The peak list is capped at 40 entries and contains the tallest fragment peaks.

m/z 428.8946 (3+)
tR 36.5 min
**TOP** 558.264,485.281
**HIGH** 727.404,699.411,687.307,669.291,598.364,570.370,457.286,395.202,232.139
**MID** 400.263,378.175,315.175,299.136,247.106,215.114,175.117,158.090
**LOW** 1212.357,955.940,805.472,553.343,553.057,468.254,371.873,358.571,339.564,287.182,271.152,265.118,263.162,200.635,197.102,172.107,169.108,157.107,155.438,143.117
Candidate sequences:
1. RGTIGLEYYGR - near certain, 99%
Modifications: none; Calculated mass: 1283.6622 Da; Precursor error: -0.2 ppm; Intensity explained: 89%; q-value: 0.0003; Source protein: Alpha,alpha-trehalose-phosphate synthase [UDP-forming] 5 (TPS5, O23617); Taxon: Arabidopsis thaliana
Labelled peaks: 175.12 = y1, 232.14 = y2, 395.20 = y3, 558.26 = y4, 687.31 = y5, 315.18 = b3, 158.09 = b3++, 485.28 = b5, 598.36 = b6, 727.40 = b7, 157.11 = y1-H2O, 215.11 = y2-NH3, 378.18 = y3-NH3, 669.29 = y5-H2O, 197.10 = b2-NH3, 468.25 = b5-NH3, 287.18 = a3, 457.29 = a5, 570.37 = a6, 699.41 = a7

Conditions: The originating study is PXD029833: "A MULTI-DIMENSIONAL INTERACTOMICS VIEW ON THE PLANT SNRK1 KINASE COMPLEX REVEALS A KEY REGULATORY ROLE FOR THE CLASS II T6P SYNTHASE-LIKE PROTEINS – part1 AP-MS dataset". organism=Arabidopsis thaliana. Enzyme used for proteolysis: trypsin.